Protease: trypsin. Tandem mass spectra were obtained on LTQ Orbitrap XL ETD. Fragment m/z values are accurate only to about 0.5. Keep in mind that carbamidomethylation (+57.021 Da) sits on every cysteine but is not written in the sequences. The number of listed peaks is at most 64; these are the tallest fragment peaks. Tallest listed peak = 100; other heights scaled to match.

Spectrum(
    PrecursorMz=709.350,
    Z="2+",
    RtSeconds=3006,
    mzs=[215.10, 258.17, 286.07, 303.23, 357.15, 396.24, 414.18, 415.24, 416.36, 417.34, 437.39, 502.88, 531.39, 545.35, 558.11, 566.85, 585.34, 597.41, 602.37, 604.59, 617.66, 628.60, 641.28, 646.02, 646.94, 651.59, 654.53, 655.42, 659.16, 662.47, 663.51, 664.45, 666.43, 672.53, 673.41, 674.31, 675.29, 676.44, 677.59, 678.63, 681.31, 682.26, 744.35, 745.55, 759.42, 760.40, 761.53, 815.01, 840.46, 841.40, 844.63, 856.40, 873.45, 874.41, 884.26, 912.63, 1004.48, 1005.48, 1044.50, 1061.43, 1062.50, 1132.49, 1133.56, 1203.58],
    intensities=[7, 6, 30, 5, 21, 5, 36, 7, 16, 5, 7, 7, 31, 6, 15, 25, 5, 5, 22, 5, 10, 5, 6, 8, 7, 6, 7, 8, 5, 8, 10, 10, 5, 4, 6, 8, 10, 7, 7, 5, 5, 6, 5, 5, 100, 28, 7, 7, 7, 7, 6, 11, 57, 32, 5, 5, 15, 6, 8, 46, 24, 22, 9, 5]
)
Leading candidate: [+27.9949]-SVAAGMNPMDLKR
Conf.: 80%
Other candidates: S[+27.9949]VAAGMNPMDLKR, probability 10%
The fragments leave the site open.
Neutral mass: 1416.685 Da
Annotated peaks for the leading candidate:
759.42 → y6
873.45 → y7
1061.43 → y9
414.18 → b5
874.41 → y7+i
531.39 → y4
286.07 → b3
760.40 → y6+i
566.85 → y10²⁺
1062.50 → y9+i
602.37 → y11²⁺
1132.49 → y10
357.15 → b4
416.36 → y3
1004.48 → y8
856.40 → y7-NH3
1133.56 → y10+i
662.47 → y5
1044.50 → y9-NH3
437.39 → y7²⁺
415.24 → b5+i
215.10 → b2
502.88 → y8²⁺
1005.48 → y8+i
545.35 → b6
641.28 → b7-H2O
258.17 → a3
1203.58 → y11
303.23 → y2
396.24 → b5-H2O
659.16 → b7
417.34 → y3+i